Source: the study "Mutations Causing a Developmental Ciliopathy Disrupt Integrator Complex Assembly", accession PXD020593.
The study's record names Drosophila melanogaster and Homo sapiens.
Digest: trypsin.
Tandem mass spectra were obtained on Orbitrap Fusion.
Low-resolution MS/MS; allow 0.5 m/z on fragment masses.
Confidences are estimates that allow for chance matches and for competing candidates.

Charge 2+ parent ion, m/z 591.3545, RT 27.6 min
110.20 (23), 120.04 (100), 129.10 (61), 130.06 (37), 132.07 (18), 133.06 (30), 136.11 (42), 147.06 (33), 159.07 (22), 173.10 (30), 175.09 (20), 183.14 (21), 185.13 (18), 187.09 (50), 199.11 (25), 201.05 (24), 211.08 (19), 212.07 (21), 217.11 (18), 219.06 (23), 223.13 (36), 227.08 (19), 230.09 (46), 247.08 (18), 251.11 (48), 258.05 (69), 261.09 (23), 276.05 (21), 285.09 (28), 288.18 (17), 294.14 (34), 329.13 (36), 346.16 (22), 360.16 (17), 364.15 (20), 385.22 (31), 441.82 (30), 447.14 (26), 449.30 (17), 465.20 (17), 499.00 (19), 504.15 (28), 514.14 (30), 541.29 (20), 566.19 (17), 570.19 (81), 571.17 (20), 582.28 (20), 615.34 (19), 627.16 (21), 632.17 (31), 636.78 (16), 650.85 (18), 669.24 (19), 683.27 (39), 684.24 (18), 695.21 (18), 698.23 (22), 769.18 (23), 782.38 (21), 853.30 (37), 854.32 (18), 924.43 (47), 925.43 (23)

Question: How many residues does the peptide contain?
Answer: 11 amino acid residues.

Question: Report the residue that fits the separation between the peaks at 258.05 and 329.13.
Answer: Spacing 71.08 -> alanine (A), residue mass 71.04.

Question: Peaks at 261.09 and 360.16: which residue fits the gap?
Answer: With a residue mass of 99.07, valine (V) matches the gap of 99.07.

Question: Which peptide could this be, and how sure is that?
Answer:
1) AWAAVLPLVNK [0.99]

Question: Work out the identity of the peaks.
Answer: 129.10 y1-H2O, 147.06 y1, 159.07 W immonium, 230.09 a2, 258.05 b2, 261.09 y2, 329.13 b3, 360.16 y3, 499.00 b5, 570.19 y5, 571.17 y5 M+1, 582.28 parent-H2O++, 683.27 y6, 684.24 y6 M+1, 782.38 y7, 853.30 y8, 854.32 y8 M+1, 924.43 y9, 925.43 y9 M+1

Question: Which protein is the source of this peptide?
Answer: GH09096p (cyri, Q7K1H0, Drosophila melanogaster), residues 82 to 92.

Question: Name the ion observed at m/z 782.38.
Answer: Peak m/z 782.38 -> y7: the last 7 residues (VLPLVNK), charge 1+.

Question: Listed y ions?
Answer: y1, y2, y3, y5, y6, y7, y8 and y9.